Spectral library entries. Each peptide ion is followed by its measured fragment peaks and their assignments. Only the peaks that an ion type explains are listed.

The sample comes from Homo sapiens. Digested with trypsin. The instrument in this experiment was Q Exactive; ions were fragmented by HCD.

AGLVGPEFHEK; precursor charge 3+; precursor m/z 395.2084
- mz[942.462]=14 = y8
- mz[843.398]=141 = y7
- mz[825.383]=25 = y7-H2O
- mz[786.372]=67 = y6
- mz[689.324]=92 = y5
- mz[671.310]=35 = y5-H2O
- mz[560.282]=107 = y4
- mz[511.229]=27 = internal PEFH
- mz[422.201]=98 = y7++
- mz[413.212]=117 = y3
- mz[336.161]=12 = y5-H2O++
- mz[285.135]=64 = internal FH
- mz[284.124]=33 = internal GPE
- mz[276.155]=30 = y2
- mz[267.108]=75 = internal HE
- mz[258.143]=61 = y2-H2O
- mz[257.137]=12 = internal FH-CO
- mz[242.150]=92 = b3
- mz[227.102]=65 = internal PE
- mz[213.159]=28 = internal LV
- mz[199.108]=30 = internal PE-CO
- mz[185.165]=154 = internal LV-CO
- mz[171.112]=121 = internal GL
- mz[157.097]=48 = internal VG
- mz[155.081]=111 = internal GP
- mz[147.113]=107 = y1
- mz[143.118]=306 = internal GL-CO
- mz[130.086]=75 = y1-NH3
- mz[129.102]=250 = y1-H2O
- mz[129.066]=100 = b2
- mz[127.087]=149 = internal GP-CO
- mz[120.081]=95 = imm F
- mz[110.072]=94 = imm H
- mz[102.055]=52 = imm E
- mz[101.108]=14 = imm K
- mz[101.071]=80 = a2
- mz[86.097]=999 = imm L/I
- mz[84.081]=159 = imm K-NH3
- mz[84.045]=37 = imm E-H2O
How sure: firm

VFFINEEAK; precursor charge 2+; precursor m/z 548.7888
- mz[850.426]=141 = y7
- mz[703.359]=93 = y6
- mz[590.274]=93 = y5
- mz[573.246]=28 = y5-NH3
- mz[476.237]=39 = y4
- mz[373.133]=50 = internal NEE
- mz[347.191]=31 = y3
- mz[329.181]=39 = y3-H2O
- mz[261.159]=33 = internal FI
- mz[247.144]=115 = b2
- mz[244.093]=58 = internal NE
- mz[233.164]=78 = internal FI-CO
- mz[228.134]=29 = internal IN
- mz[219.149]=380 = a2
- mz[218.149]=54 = y2
- mz[201.124]=52 = y2-NH3
- mz[200.139]=29 = y2-H2O
- mz[147.112]=118 = y1
- mz[130.086]=71 = y1-NH3
- mz[129.102]=288 = y1-H2O
- mz[120.081]=999 = imm F
- mz[102.055]=114 = imm E
- mz[87.056]=41 = imm N
- mz[86.097]=940 = imm L/I
- mz[84.081]=183 = imm K-NH3
- mz[84.045]=132 = imm E-H2O
How sure: firm

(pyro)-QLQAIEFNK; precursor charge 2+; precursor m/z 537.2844
- mz[721.399]=16 = y6
- mz[519.253]=20 = y4-H2O
- mz[424.215]=19 = b4
- mz[408.222]=16 = y3
- mz[353.181]=127 = b3
- mz[325.189]=18 = a3
- mz[261.156]=68 = y2
- mz[244.129]=18 = y2-NH3
- mz[242.149]=21 = internal LQ
- mz[225.123]=46 = b2
- mz[207.112]=17 = b2-H2O
- mz[197.128]=84 = a2
- mz[185.128]=62 = internal AI
- mz[157.133]=69 = internal AI-CO
- mz[147.113]=100 = y1
- mz[130.086]=49 = y1-NH3
- mz[129.102]=255 = y1-H2O
- mz[120.081]=321 = imm F
- mz[102.055]=96 = imm E
- mz[101.071]=142 = imm Q
- mz[87.056]=22 = imm N
- mz[86.097]=999 = imm L/I
- mz[84.081]=140 = imm K-NH3
- mz[84.045]=132 = a1
How sure: firm